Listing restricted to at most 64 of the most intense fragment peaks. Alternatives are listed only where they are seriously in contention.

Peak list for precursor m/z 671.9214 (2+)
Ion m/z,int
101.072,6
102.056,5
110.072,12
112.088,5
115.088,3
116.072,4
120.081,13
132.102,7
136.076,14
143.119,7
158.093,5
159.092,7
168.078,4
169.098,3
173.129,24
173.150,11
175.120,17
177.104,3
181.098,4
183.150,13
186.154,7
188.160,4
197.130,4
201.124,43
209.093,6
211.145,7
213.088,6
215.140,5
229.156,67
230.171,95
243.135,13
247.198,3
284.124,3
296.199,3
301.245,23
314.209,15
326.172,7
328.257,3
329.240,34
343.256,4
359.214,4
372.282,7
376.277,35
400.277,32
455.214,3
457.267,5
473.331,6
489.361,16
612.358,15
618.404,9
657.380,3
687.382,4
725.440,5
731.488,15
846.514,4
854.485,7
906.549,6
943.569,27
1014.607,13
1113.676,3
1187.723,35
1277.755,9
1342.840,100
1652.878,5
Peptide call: [+229.1629]-VAPDIELK[+229.1629]
Conf.: 0.99
Mods: a TMT 6/10/11-plex tag on the N-terminus and a TMT 6/10/11-plex tag on K8; Theoretical neutral mass: 1341.8273 Da; Precursor error: +0.7 ppm; Intensity explained: 51%; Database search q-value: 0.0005; Measured neutral mass: 1341.828 Da; Order not shown by the fragments: none
Labelled peaks:
| m/z | ion |
|---|---|
| 102.056 | E immonium |
| 230.171 | tag ion |
| 284.124 | int. APD |
| 301.245 | a1 |
| 326.172 | int. PDI |
| 329.240 | b1 |
| 372.282 | a2 |
| 376.277 | y1 |
| 400.277 | b2 |
| 455.214 | int. PDIE |
| 489.361 | y2 |
| 612.358 | b4 |
| 618.404 | y3 |
| 725.440 | b5 |
| 731.488 | y4 |
| 846.514 | y5 |
| 854.485 | b6 |
| 943.569 | y6 |
| 1014.607 | y7 |
| 1342.840 | precursor |

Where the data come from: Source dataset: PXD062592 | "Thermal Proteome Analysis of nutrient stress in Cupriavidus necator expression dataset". Sample organism: Cupriavidus necator H16. The study examines how Cupriavidus necator H16 responds to nitrogen limitation, which induces PHA bioplastic production. Cells were grown 48 h in minimal gluconate medium with full or limited ammonium. They were compared by expression proteomics and by TMT-labelled thermal proteome profiling of intact cells across a heat gradient. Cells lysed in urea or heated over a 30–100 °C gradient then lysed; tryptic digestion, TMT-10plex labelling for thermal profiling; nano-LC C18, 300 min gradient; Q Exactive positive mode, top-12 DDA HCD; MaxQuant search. Sample conditions: strain: H16; material: cells. Proteolysis was carried out with trypsin. Measurements were performed with Q Exactive as the instrument. Where isotope peaks gave a fragment's charge, it was converted to its singly charged m/z.